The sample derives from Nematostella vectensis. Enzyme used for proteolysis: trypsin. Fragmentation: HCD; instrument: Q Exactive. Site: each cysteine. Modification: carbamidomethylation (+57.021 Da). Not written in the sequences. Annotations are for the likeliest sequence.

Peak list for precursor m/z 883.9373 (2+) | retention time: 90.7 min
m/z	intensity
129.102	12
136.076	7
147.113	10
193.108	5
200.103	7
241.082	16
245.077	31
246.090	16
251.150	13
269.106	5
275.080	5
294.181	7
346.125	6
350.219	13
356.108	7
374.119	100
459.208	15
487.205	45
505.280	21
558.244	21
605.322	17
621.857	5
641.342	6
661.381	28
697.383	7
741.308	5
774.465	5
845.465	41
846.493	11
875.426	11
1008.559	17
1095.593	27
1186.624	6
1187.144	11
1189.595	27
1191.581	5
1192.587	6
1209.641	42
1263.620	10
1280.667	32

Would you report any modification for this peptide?
Yes, record acetylation on the N-terminus.

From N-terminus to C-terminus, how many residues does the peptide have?
It contains 15 residues.

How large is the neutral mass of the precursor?
Multiplying (m/z − 1.00728) by 2 gives a neutral mass of 1765.860 Da.

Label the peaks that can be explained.
m/z 147.113: y1
m/z 294.181: y2
m/z 505.280: y4
m/z 661.381: y5
m/z 774.465: y6
m/z 1008.559: y8
m/z 1095.593: y9
m/z 1209.641: y10
m/z 605.322: y10 2+
m/z 1280.667: y11
m/z 697.383: y12 2+
m/z 374.119: b3
m/z 487.205: b4
m/z 558.244: b5
m/z 129.102: y1-H2O
m/z 241.082: b2-H2O
m/z 356.108: b3-H2O
m/z 741.308: b7-H2O
m/z 346.125: a3
m/z 459.208: a4
m/z 875.426: p-NH3 2+
m/z 245.077: ED internal
m/z 136.076: immonium Y

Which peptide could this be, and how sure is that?
[+42.0106]-SEDLANSYAIRPNFK, very high, 99%

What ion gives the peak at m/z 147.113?
Assignment for m/z 147.113: y1, i.e. the last residue (K), charge 1+.

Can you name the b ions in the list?
b3, b4 and b5.

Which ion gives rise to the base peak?
The signal at m/z 374.119 corresponds to b3, namely the first 3 residues (SED), charge 1+.

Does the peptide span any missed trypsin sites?
No missed cleavages.